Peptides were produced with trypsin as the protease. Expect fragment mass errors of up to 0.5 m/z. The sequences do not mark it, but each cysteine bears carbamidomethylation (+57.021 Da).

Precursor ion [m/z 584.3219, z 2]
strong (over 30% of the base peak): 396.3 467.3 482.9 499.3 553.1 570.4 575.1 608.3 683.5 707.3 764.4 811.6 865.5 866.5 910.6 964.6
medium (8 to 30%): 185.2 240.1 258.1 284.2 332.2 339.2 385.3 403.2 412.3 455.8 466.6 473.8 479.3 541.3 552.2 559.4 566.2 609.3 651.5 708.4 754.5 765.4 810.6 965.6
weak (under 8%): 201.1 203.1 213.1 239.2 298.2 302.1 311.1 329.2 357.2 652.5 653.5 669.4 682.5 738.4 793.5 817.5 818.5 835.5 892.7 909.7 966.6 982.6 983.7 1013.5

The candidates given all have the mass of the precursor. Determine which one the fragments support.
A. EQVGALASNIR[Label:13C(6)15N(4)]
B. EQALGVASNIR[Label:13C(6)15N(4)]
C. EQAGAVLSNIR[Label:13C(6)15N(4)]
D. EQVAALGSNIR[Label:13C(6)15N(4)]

EQVGALASNIR[Label:13C(6)15N(4)] (A). The number of matched b and y ions is 14 for A, 11 for B, 10 for C and 11 for D.

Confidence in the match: 0.99
Peak annotations: 185.2 y_1, 240.1 b_2-H2O, 258.1 b_2, 298.2 y_2, 329.2 a_3, 339.2 b_3-H2O, 357.2 b_3, 396.3 b_4-H2O, 412.3 y_3, 455.8 y_9^2, 467.3 b_5-H2O, 499.3 y_4, 570.4 y_5, 575.1 precursor-H2O^2, 651.5 b_7-H2O, 669.4 b_7, 683.5 y_6, 738.4 b_8-H2O, 754.5 y_7, 793.5 y_8-H2O, 811.6 y_8, 892.7 y_9-H2O, 910.6 y_9, 983.7 b_10